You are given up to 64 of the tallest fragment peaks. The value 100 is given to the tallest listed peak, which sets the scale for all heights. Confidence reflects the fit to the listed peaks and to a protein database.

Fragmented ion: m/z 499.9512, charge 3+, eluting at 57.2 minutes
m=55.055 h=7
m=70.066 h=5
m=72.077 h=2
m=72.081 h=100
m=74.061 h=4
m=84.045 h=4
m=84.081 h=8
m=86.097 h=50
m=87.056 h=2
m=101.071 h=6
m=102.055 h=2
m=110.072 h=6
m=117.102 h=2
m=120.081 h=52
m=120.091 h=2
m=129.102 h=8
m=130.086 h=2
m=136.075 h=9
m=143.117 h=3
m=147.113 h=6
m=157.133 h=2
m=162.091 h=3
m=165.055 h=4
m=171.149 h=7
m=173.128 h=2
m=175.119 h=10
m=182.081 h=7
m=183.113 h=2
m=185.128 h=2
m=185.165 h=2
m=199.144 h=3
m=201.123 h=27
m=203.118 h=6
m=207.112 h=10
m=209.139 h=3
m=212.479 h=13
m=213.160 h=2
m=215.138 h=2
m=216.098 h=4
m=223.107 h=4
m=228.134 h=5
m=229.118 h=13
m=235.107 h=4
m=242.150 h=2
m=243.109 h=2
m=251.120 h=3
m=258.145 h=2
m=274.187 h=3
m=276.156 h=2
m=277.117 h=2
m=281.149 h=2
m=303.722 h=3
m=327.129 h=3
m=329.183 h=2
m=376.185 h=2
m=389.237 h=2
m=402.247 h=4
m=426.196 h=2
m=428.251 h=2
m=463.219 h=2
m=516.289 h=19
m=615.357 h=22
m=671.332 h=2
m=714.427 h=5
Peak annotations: 175.119 -> y1; 274.187 -> y2; 402.247 -> y3; 516.289 -> y4; 615.357 -> y5; 714.427 -> y6; 229.118 -> b2; 671.332 -> b7; 201.123 -> a2; 157.133 -> int AL-28; 171.149 -> int VV-28; 185.128 -> int AL; 185.165 -> int LV-28; 199.144 -> int VV; 213.160 -> int LV; 216.098 -> int QS; 228.134 -> int VQ; 242.150 -> int GAL; 243.109 -> int NQ; 329.183 -> int SGAL; 428.251 -> int LVQS; 72.081 -> immonium V; 84.045 -> immonium Q-17; 86.097 -> immonium L/I; 87.056 -> immonium N; 101.071 -> immonium Q
Rank 1: DLVQSGALVVNQVR
Confidence: 99%
Modifications: none
Matched intensity: 60%
Bonds covered: 8 of 13
Source protein: DEAD-box ATP-dependent RNA helicase CshB (cshB, A0A3F3H6S0)
Taxon: Fructobacillus tropaeoli
Order not fixed by the main ion series: D1-L2, V3-A7

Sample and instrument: The analysed material came from Fructobacillus tropaeoli. Protease: trypsin. Recorded with HCD fragmentation (instrument: Q Exactive HF).